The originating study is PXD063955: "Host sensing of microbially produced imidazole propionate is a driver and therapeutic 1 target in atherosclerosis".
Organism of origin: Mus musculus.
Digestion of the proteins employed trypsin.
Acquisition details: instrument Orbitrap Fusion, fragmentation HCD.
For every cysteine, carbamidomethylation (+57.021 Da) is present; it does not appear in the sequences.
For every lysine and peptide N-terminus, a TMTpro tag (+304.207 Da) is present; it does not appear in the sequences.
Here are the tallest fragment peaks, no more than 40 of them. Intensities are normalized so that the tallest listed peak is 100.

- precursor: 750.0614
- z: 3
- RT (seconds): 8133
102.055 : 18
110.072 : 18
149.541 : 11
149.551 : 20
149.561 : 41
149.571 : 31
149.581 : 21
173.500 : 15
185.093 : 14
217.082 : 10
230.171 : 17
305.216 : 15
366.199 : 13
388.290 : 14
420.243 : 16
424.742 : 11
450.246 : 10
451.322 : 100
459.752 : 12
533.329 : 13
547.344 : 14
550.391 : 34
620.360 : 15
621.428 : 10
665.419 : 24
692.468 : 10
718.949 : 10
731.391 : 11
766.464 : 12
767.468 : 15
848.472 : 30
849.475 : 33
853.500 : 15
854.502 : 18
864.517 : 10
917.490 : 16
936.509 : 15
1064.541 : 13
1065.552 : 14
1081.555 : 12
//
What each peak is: 451.322 is y1, 550.391 is y2, 665.419 is y3, 766.464 is y4, 853.500 is y5, 420.243 is b1, 533.329 is b2, 620.360 is b3, 848.472 is b5, 1064.541 is b7, 731.391 is b4-H2O, 917.490 is b6-H2O, 102.055 is imm E, 305.216 is tag ion, 1065.552 is b7 iso1
Candidate peptides:
1) DLSEVSETTESTDVK - confident
Precursor mass error: +0.4 ppm | Intensity explained: 46% | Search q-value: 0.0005 | Protein: N-alpha-acetyltransferase 10 (Naa10, Q9QY36) | Organism: Mus musculus